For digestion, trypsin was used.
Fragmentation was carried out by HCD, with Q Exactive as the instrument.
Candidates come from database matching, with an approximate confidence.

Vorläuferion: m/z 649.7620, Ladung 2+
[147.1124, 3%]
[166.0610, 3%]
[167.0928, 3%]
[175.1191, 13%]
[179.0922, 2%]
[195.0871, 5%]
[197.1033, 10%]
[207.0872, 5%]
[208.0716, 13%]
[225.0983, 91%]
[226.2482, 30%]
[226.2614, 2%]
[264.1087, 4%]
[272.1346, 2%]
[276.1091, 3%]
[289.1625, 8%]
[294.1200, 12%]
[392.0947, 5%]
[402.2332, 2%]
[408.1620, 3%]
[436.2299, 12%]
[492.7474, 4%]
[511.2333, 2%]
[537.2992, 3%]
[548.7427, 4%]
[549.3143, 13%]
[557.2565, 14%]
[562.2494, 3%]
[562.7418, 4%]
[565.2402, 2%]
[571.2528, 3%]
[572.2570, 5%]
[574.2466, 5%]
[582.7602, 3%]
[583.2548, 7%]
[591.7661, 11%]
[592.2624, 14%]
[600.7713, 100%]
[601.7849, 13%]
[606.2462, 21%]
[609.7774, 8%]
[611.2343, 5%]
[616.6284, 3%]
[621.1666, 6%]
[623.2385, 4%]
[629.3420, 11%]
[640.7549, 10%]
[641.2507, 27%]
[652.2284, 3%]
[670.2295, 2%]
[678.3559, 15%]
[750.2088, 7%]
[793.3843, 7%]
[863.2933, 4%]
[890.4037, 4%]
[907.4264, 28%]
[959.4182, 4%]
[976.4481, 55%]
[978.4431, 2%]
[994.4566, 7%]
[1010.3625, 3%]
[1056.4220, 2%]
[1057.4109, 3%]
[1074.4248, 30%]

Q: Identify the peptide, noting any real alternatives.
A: {"SHS(+79.97)NDELFNR": "99%"}

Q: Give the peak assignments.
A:
  175.1191 y1
  289.1625 y2
  436.2299 y3
  549.3143 y4
  678.3559 y5
  793.3843 y6
  907.4264 y7
  1074.4248 y8
  606.2462 y9++
  225.0983 b2
  392.0947 b3
  621.1666 b5
  750.2088 b6
  863.2933 b7
  1010.3625 b8
  272.1346 y2-NH3
  890.4037 y7-NH3
  976.4481 y8-H3PO4
  1056.4220 y8-H2O
  557.2565 y9-H3PO4++
  207.0872 b2-H2O
  294.1200 b3-H3PO4
  408.1620 b4-H3PO4
  652.2284 b6-H3PO4
  197.1033 a2
  600.7713 parent-H3PO4++
  640.7549 parent-H2O++
  641.2507 parent-NH3++

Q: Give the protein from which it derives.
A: (thale cress) hypothetical protein (AT9943_LOCUS10863, A0A7G2EK67), residues 911 to 920 (shared; other genes: 3).

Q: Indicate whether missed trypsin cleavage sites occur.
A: No, none.

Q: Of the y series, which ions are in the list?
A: y1, y2, y3, y4, y5, y6, y7, y8 and y9.